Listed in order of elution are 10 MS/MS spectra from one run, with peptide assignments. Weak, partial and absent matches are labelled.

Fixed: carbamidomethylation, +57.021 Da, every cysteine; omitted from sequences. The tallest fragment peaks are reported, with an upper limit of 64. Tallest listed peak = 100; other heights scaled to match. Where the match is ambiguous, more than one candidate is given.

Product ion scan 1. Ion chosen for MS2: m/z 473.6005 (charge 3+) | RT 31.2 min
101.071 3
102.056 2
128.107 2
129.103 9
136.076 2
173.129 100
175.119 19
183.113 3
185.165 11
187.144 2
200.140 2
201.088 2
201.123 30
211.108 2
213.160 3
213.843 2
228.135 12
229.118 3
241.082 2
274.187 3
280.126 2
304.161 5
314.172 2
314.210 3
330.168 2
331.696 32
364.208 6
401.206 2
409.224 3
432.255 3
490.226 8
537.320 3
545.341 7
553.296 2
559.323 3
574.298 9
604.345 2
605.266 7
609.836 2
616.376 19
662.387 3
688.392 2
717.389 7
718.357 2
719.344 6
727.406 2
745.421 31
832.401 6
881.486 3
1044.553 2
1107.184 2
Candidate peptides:
- SILVQTDPRPHR (prob. 0.90)
Identified fragments:
ion	m/z
a2	173.129
y5^2	331.696
b2	201.123
y1	175.119
int VQ	228.135
int LV-CO	185.165
Q immonium	101.071
b2-H2O	183.113
y5	662.387
int LV	213.160
b3	314.210
y3	409.224
y10^2	609.836
y9^2	553.296
int VQ-CO	200.140

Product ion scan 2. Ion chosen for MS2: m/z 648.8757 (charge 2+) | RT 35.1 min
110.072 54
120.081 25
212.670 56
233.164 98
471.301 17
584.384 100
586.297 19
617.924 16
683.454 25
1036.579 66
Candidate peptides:
- FIESHVLARPK (prob. 0.90)
Identified fragments:
ion	m/z
y5	584.384
a2	233.164
y9	1036.579
H immonium	110.072
y6	683.454
F immonium	120.081
y4	471.301

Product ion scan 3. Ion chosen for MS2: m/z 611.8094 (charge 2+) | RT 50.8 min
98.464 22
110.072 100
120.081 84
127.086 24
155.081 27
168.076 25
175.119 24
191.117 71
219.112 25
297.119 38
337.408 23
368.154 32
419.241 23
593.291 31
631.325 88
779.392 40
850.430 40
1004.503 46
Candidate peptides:
- FAGPASVGPYEK (prob. 0.90)
Identified fragments:
ion	m/z
F immonium	120.081
a2	191.117
y10	1004.503
y7	779.392
y8	850.430
y5	593.291
int GP	155.081
b2	219.112
int GP-CO	127.086

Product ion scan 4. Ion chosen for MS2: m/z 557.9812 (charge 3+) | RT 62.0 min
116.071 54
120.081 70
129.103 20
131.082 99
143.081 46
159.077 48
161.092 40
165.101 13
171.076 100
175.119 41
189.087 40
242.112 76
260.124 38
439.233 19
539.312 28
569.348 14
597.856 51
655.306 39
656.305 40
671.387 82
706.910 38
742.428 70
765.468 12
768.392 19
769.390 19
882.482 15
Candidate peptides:
- STAAFGGQGIILPQRR (prob. 0.90)
Identified fragments:
ion	m/z
b2-H2O	171.076
y12^2	671.387
b3-H2O	242.112
F immonium	120.081
y14^2	742.428
y11^2	597.856
int AA	143.081
y1	175.119
a2	161.092
b2	189.087
b3	260.124
y13^2	706.910
y10^2	569.348
y6-NH3	765.468

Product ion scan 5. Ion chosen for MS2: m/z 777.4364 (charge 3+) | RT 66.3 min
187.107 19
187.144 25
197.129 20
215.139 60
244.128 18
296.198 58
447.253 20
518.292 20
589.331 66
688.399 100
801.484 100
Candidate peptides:
- LTVSVDKVSGSAEQKIVAAGGSVK (prob. 0.90)
Identified fragments:
ion	m/z
y9	801.484
y8	688.399
y7	589.331
b2	215.139
b3-H2O	296.198
a2	187.144
y6	518.292
y5	447.253
b2-H2O	197.129
y4-NH3^2	187.107
int DK	244.128

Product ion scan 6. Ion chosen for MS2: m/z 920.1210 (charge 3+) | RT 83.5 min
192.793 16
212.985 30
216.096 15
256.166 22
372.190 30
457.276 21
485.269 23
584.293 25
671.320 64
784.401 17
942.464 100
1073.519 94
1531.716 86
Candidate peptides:
- ISQGVVVGDGSDIGGGSSIMGTLSGGGTHR (prob. 0.60)
Identified fragments:
ion	m/z
y10	942.464
y11	1073.519
y17	1531.716
y7	671.320
y6	584.293
b5	485.269
int GVV	256.166
a5	457.276
y8	784.401
int SQ	216.096

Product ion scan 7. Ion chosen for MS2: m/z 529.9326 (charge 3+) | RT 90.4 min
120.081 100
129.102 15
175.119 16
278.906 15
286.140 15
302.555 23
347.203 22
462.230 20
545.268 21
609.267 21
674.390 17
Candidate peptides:
- KIGDLFASFM(ox)DTAR (prob. 0.90)
Identified fragments:
ion	m/z
F immonium	120.081
y3	347.203
y5	609.267
y5-CH4SO	545.268
y4	462.230
b6	674.390
y1	175.119
int IGD	286.140

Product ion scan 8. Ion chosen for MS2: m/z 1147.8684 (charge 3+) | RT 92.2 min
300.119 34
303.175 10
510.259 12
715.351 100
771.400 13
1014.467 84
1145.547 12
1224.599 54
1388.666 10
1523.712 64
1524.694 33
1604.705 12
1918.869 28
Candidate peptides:
- VRGDTIETSWQDSEVSGAPSDPLPSDPEWAGR (prob. 0.90)
Identified fragments:
ion	m/z
y6	715.351
y9	1014.467
y14	1523.712
y11	1224.599
int PSD	300.119
b18	1918.869
b7	771.400
b10	1145.547
b14	1604.705
y3	303.175
b12	1388.666

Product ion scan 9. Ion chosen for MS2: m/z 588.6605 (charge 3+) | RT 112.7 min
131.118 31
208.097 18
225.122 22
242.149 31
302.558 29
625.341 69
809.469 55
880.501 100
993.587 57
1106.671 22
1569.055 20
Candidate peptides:
- IQAESELLAALHAIER (prob. 0.90)
Identified fragments:
ion	m/z
y8	880.501
y5	625.341
y9	993.587
y7	809.469
b2	242.149
y10	1106.671
b2-NH3	225.122

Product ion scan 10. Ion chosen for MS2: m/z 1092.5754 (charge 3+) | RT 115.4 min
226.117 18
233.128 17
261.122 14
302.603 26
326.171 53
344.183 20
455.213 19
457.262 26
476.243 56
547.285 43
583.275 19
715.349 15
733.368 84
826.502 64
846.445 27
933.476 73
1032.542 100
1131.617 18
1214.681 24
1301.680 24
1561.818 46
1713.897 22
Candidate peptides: unassigned
A peptide near this m/z would explain some peaks: LTELLKQPQYSPYPVEEQVVSIWAGTNGK, charge 3, m/z 1092.24; its peaks: b3 344.183, y5 476.243, y6 547.285, y7 733.368, b7 826.502, y8 846.445, y9 933.476, y10 1032.542, y11 1131.617, b10 1214.681, b13 1561.818

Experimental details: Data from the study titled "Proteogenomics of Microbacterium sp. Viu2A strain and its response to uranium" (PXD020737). The sample under study is from Microbacterium sp. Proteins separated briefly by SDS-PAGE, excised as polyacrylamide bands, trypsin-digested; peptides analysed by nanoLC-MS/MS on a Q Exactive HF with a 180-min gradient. Experimental condition: strain: Viu2A. Digest: trypsin. The peptides were measured on Q Exactive HF.